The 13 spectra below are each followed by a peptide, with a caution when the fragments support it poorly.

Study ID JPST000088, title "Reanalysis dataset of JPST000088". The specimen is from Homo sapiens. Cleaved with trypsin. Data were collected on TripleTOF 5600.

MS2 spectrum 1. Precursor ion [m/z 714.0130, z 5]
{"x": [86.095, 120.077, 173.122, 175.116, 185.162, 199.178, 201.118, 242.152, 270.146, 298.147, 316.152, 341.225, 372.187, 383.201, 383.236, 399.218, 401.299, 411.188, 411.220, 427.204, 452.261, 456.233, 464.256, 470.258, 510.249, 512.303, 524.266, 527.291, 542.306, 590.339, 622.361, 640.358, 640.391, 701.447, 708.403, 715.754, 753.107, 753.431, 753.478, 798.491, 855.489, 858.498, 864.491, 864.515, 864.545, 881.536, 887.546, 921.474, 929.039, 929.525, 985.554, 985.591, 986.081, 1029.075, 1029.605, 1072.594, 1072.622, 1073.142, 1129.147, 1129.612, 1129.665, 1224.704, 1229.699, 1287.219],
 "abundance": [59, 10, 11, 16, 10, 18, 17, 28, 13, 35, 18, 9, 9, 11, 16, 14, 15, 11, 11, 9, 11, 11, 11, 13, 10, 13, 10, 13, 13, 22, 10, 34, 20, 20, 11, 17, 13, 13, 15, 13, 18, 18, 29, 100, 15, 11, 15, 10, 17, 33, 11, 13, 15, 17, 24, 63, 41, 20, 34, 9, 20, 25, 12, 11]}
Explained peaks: {"86.095": "immonium L/I", "175.116": "y1", "185.162": "a2", "316.152": "internal LDS", "341.225": "b3", "470.258": "b4", "510.249": "b5-NH3", "527.291": "b5", "622.361": "b6-H2O", "640.358": "b6", "753.107": "y21(3+)", "798.491": "y8", "855.489": "y16-H2O(2+)", "864.491": "y16(2+)", "929.039": "y17(2+)", "985.554": "y18(2+)", "1029.075": "y19(2+)", "1072.594": "y20(2+)", "1129.147": "y21(2+)", "1224.704": "y12"}
Sequences that fit:
1. VLQEGLLQLDSILSSLEPLHRPIESPGGSVLLR | probable

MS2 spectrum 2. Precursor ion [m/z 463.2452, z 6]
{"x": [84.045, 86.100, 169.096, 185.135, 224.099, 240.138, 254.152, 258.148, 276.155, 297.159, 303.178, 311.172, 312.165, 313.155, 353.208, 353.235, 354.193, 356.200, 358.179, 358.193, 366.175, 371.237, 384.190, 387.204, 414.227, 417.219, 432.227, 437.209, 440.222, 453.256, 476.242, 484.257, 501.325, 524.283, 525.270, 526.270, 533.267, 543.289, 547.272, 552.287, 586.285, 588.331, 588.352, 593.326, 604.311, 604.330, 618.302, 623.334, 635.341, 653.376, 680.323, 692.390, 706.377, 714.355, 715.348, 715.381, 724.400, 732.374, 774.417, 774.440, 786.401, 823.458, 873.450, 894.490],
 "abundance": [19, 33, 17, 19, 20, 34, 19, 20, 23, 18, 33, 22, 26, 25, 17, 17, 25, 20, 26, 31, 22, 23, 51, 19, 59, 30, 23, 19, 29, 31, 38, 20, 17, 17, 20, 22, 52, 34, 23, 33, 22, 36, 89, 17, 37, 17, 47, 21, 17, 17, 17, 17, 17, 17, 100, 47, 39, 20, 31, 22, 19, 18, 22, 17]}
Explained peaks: {"84.045": "immonium E-H2O", "254.152": "b3-H2O", "258.148": "y2-H2O", "276.155": "y2", "311.172": "internal AAPA", "358.179": "y7(2+)", "437.209": "y9(2+)", "476.242": "y4", "547.272": "y5", "618.302": "y6", "635.341": "b8-H2O", "706.377": "b9-H2O", "715.348": "y7", "724.400": "b9", "786.401": "y8", "823.458": "b10", "894.490": "b11"}
Sequences that fit:
1. LASVPAGGAVAVSAAPGSAAPAAGSAPAAAEEK | probable

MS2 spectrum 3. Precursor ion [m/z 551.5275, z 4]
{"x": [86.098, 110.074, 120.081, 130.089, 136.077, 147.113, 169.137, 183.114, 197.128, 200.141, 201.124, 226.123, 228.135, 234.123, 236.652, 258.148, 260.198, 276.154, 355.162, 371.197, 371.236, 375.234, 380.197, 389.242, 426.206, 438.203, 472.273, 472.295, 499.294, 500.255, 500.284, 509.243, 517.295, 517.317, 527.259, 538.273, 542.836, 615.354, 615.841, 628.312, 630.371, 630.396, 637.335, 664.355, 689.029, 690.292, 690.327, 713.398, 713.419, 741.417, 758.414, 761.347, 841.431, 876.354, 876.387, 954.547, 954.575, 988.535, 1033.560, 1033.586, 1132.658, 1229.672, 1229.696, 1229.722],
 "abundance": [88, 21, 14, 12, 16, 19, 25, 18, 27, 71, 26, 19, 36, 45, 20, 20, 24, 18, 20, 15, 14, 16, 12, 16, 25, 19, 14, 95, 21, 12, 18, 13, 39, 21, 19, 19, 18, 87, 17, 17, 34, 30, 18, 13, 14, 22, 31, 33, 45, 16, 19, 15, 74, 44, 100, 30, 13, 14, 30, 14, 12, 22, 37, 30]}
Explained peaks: {"86.098": "immonium L/I", "130.089": "y1-NH3", "136.077": "immonium Y", "147.113": "y1", "228.135": "internal IGG", "260.198": "y2", "355.162": "internal PQE", "371.236": "y3-H2O", "389.242": "y3", "426.206": "b4", "499.294": "y4-H2O", "509.243": "b5-H2O", "517.295": "y4", "630.371": "y5", "664.355": "y12(2+)", "741.417": "y6-NH3", "761.347": "b7", "876.387": "b8"}
Sequences that fit:
1. APQETYADIGGLDNQIQEIK | probable

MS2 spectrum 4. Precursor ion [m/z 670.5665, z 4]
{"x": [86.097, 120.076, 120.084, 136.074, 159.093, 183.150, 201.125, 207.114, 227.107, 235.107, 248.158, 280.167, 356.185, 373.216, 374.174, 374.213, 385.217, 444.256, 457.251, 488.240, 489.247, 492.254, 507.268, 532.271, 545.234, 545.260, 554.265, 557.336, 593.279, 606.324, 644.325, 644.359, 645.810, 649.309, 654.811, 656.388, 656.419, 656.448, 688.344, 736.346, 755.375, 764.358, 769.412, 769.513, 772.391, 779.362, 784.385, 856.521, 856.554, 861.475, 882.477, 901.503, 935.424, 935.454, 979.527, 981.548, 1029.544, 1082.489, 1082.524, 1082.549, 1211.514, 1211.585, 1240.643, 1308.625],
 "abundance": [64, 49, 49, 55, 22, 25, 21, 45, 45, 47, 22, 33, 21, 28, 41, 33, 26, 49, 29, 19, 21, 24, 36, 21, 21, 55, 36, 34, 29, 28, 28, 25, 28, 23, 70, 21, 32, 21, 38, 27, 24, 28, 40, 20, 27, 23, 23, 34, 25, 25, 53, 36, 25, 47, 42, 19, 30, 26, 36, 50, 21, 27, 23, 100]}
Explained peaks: {"86.097": "immonium L/I", "120.084": "immonium F", "136.074": "immonium Y", "159.093": "immonium W", "207.114": "a2", "235.107": "b2", "248.158": "y2", "374.174": "internal PEF", "385.217": "y3", "545.260": "y4", "644.325": "y5", "645.810": "y10-H2O(2+)", "649.309": "b5-H2O", "654.811": "y10(2+)", "772.391": "y6", "784.385": "y13(2+)", "935.454": "y7", "1082.524": "y8", "1211.585": "y9", "1308.625": "y10"}
Sequences that fit:
1. YAVWFGGSMLASTPEFYQVC[Carbamidomethyl]HTK | probable

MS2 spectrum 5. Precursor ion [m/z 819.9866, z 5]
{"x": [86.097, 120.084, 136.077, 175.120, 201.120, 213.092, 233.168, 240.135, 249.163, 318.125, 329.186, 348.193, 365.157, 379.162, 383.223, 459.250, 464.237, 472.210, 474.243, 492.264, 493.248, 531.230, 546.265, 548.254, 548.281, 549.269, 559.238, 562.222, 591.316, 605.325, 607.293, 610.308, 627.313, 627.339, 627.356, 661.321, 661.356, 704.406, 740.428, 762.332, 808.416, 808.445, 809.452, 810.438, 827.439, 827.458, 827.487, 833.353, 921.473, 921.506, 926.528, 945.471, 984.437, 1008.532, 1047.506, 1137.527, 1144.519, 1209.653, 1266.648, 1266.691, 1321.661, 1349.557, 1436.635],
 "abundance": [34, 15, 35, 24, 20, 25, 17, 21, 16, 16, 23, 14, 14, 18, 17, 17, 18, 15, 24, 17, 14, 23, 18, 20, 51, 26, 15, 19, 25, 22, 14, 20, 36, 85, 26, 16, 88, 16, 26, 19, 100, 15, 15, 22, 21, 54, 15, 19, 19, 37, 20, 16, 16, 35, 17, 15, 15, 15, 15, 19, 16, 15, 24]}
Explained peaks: {"86.097": "immonium L/I", "120.084": "immonium F", "136.077": "immonium Y", "175.120": "y1", "329.186": "internal LQS", "459.250": "y3", "472.210": "b5", "548.281": "y10-NH3(2+)", "562.222": "internal PSFDD", "605.325": "y11(2+)", "610.308": "y5-NH3", "627.339": "y5", "740.428": "y6", "809.452": "y7-H2O", "810.438": "y7-NH3", "827.458": "y7", "926.528": "y8", "1209.653": "y11", "1266.648": "y12"}
Sequences that fit:
1. GDADLYVSASSLHPSFDDYELQSATC[Carbamidomethyl]GPDAVSIPAHFR | possible

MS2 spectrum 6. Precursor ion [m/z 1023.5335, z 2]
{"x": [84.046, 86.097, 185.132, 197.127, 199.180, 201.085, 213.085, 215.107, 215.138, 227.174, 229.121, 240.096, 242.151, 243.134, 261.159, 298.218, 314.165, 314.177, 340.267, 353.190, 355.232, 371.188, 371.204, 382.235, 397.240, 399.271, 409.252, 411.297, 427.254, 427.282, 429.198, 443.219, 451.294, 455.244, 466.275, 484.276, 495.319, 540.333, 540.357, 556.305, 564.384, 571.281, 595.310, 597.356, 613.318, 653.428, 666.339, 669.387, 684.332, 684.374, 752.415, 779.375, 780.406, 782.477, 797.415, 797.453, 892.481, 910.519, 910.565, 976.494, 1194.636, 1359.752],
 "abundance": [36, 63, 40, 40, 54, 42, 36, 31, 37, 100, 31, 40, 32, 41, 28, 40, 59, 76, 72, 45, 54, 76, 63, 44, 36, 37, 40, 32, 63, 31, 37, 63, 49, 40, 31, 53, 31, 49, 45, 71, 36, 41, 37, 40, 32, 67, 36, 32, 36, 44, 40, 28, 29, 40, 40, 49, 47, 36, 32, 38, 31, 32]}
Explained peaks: {"84.046": "immonium E-H2O", "86.097": "immonium L/I", "229.121": "b2", "443.219": "y3", "556.305": "y4", "571.281": "b5", "613.318": "y5", "684.374": "b6", "892.481": "b8", "976.494": "b9-NH3"}
Sequences that fit:
1. LDGREIHATIPETGLMHR | probable

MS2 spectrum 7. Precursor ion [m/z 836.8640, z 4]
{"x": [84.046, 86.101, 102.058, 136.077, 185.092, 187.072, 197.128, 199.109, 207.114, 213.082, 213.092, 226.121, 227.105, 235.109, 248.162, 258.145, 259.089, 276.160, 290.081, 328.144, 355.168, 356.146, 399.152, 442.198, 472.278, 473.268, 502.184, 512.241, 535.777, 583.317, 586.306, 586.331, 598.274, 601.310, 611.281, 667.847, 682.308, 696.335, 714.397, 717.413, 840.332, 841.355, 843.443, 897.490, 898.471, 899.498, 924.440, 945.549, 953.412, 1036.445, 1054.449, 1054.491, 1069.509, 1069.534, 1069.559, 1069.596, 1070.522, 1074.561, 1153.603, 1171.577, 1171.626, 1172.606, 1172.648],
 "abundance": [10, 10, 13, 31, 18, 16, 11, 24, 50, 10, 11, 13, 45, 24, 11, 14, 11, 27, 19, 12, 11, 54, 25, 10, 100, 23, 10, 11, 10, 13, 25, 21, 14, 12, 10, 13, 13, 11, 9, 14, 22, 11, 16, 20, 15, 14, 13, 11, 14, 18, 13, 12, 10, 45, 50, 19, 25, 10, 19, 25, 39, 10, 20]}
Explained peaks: {"226.121": "b3", "258.145": "y2-H2O", "276.160": "y2", "355.168": "b4", "356.146": "internal PEE", "399.152": "internal PDEG", "442.198": "b5", "472.278": "y4", "583.317": "y5-H2O", "601.310": "y5", "714.397": "y6", "840.332": "b9", "843.443": "y7", "953.412": "b10", "1036.445": "b11-H2O", "1054.449": "b11", "1069.534": "y9"}
Sequences that fit:
1. GPAESPDEGITTTEGEGEC[Carbamidomethyl]EQTPEELEPVEK | probable

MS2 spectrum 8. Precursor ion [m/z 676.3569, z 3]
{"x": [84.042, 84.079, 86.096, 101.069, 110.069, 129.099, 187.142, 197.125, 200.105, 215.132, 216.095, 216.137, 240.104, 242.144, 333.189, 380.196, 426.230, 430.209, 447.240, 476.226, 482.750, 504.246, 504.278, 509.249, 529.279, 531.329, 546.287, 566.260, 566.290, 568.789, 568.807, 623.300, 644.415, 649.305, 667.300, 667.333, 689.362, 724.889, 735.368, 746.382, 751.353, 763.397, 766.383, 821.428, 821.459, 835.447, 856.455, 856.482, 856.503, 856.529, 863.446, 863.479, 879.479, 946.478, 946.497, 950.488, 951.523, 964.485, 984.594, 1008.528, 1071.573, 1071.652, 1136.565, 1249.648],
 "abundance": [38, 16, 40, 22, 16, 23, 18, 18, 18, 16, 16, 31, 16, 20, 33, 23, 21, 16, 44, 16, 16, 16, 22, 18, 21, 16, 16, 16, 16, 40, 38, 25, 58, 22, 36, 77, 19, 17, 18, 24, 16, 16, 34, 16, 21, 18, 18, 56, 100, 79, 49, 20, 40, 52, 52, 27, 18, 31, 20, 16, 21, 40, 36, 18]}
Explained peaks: {"86.096": "immonium L/I", "110.069": "immonium H", "197.125": "a2", "333.189": "y2", "430.209": "y3-NH3", "447.240": "y3", "482.750": "b9(2+)", "504.246": "internal IENF", "509.249": "b4", "649.305": "b6-H2O", "667.333": "b6", "821.428": "y6", "835.447": "a8", "863.446": "b8", "946.478": "b9-H2O", "950.488": "y7", "964.485": "b9"}
Sequences that fit:
1. [Gln->pyro-Glu]-QLFHGTPVTIENFLNWK | confident

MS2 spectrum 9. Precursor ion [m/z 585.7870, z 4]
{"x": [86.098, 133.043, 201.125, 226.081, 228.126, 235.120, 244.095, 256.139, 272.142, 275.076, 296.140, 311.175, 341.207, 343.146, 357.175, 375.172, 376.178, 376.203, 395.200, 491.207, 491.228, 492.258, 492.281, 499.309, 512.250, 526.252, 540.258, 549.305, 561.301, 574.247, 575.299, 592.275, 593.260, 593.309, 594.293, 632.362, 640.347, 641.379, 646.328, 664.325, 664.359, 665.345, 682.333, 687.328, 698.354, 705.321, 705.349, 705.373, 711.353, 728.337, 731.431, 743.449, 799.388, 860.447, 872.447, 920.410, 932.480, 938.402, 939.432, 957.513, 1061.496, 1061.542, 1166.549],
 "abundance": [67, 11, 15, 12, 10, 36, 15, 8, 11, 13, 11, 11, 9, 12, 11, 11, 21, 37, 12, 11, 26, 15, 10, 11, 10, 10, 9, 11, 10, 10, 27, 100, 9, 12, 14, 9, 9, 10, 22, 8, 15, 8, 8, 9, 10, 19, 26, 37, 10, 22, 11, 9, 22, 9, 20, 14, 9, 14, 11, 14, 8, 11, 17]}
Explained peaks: {"86.098": "immonium L/I", "133.043": "immonium C(cam)", "201.125": "internal VT", "226.081": "internal EN-H2O", "235.120": "b2", "244.095": "internal EN", "357.175": "internal LEN", "375.172": "b4-H2O", "491.228": "y4", "492.258": "b5", "526.252": "b10(2+)", "574.247": "y5-H2O", "575.299": "b6-H2O", "592.275": "y5", "593.309": "b6", "646.328": "b7-H2O", "705.349": "y6", "920.410": "b9-H2O", "932.480": "y8", "938.402": "b9", "1061.542": "y9", "1166.549": "b11"}
Sequences that fit:
1. HPSAVTAC[Carbamidomethyl]NLDLENLITDSNR | confident

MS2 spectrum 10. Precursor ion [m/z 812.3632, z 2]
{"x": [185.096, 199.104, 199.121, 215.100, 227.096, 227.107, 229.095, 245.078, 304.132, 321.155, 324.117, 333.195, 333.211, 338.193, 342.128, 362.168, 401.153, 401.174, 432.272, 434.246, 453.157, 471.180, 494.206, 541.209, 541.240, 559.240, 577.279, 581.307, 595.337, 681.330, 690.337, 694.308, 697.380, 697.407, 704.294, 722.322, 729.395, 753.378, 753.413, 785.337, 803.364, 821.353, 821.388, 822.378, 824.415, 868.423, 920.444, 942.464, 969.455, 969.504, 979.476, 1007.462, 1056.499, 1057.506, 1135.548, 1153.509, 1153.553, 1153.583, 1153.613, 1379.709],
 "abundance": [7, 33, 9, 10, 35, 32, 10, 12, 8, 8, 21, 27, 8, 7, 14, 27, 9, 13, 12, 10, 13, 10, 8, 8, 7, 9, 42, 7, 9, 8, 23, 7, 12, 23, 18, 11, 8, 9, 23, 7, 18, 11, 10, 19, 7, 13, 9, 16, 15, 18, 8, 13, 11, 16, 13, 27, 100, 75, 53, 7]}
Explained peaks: {"245.078": "b2", "324.117": "b3-H2O", "333.195": "y2", "342.128": "b3", "453.157": "b4-H2O", "471.180": "b4", "559.240": "internal PSTDGT", "577.279": "y10(2+)", "681.330": "y12-H2O(2+)", "690.337": "y12(2+)", "803.364": "precursor-H2O(2+)", "868.423": "y7", "969.455": "y8", "1056.499": "y9", "1135.548": "y10-H2O", "1153.553": "y10"}
Sequences that fit:
1. EDPEPSTDGTYVWK | confident

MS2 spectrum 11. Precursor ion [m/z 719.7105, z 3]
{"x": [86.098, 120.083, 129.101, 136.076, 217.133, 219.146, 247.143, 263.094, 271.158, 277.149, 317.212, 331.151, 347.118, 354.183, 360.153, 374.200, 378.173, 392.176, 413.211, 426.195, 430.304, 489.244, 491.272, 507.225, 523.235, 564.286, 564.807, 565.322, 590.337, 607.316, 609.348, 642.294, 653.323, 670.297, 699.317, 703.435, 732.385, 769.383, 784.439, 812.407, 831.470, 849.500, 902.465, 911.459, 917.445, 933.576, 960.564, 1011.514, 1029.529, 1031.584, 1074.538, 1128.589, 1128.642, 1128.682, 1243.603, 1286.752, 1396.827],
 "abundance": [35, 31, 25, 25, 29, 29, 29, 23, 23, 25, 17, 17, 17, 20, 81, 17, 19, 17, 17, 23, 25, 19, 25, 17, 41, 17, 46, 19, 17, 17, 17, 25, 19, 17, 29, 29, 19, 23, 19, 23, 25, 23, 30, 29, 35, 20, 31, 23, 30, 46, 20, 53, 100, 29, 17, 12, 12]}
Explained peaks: {"86.098": "immonium L/I", "120.083": "immonium F", "129.101": "y1-H2O", "136.076": "immonium Y", "219.146": "a2", "247.143": "b2", "360.153": "internal PFD", "426.195": "internal PAEQ", "430.304": "y4", "491.272": "b4", "507.225": "internal FPFD", "564.807": "y10(2+)", "590.337": "y5", "699.317": "internal PAEQLC[Carbamidomethyl]", "831.470": "y7", "1011.514": "b8-H2O", "1128.589": "y10"}
Sequences that fit:
1. FVFPFDYLPAEQLC[Carbamidomethyl]IVAK | probable

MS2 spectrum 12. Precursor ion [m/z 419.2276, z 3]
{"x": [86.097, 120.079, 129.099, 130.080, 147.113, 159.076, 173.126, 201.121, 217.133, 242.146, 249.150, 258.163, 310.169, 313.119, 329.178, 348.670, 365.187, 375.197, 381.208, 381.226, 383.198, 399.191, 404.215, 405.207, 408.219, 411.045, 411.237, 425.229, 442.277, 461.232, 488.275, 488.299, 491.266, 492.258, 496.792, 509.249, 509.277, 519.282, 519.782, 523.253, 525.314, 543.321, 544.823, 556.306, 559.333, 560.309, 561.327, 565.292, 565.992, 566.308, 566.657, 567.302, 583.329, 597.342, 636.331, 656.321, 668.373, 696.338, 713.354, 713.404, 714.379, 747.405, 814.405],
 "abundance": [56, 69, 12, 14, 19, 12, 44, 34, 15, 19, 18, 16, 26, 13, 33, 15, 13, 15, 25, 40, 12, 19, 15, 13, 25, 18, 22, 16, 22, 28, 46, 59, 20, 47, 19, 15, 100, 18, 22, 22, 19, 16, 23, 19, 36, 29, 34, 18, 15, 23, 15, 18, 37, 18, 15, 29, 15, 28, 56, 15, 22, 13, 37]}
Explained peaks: {"86.097": "immonium L/I", "120.079": "immonium F", "147.113": "y1", "173.126": "a2", "201.121": "b2", "310.169": "y2", "329.178": "b3", "348.670": "y6-NH3(2+)", "381.208": "y3", "399.191": "y7-NH3(2+)", "425.229": "b4-NH3", "509.277": "y4", "519.282": "y9-H2O(2+)", "519.782": "y9-H2O(2+) isotope", "543.321": "b5", "696.338": "y6-NH3", "713.354": "y6", "747.405": "b7", "814.405": "y7"}
Sequences that fit:
1. SLQLTGFQAYK | confident

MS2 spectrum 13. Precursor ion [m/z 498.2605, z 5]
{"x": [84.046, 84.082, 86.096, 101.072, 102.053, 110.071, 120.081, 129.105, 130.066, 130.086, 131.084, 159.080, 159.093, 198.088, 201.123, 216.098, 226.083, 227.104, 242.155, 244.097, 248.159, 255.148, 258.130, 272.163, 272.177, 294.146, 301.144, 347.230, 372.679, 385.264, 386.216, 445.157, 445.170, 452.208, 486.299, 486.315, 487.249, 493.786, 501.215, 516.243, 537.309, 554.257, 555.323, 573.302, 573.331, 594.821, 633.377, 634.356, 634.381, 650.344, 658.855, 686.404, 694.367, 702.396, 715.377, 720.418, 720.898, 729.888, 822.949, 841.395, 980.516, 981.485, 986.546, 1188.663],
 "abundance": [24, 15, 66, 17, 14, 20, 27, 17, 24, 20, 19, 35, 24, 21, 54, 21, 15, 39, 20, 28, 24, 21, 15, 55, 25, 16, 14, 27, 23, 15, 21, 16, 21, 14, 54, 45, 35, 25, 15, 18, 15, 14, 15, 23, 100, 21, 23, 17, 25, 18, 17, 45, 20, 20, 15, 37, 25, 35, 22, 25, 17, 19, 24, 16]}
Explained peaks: {"84.046": "immonium E-H2O", "84.082": "immonium K-NH3", "86.096": "immonium L/I", "101.072": "immonium Q", "130.086": "y1-NH3", "131.084": "a2", "159.093": "immonium W", "198.088": "internal QS-H2O", "201.123": "internal SI", "216.098": "internal QS", "227.104": "internal PE", "248.159": "y2", "272.163": "b3", "272.177": "y7(3+)", "347.230": "y3", "487.249": "b5", "493.786": "y9(2+)", "555.323": "y5-H2O", "573.331": "y5", "594.821": "y11(2+)", "650.344": "y12-NH3(2+)", "658.855": "y12(2+)", "686.404": "y6", "694.367": "y13(2+)", "720.898": "y14-H2O(2+)", "729.888": "y14(2+)", "822.949": "y15(2+)", "986.546": "y9", "1188.663": "y11"}
Sequences that fit:
1. SALQSINEWAAQTTDGKLPEVTK | confident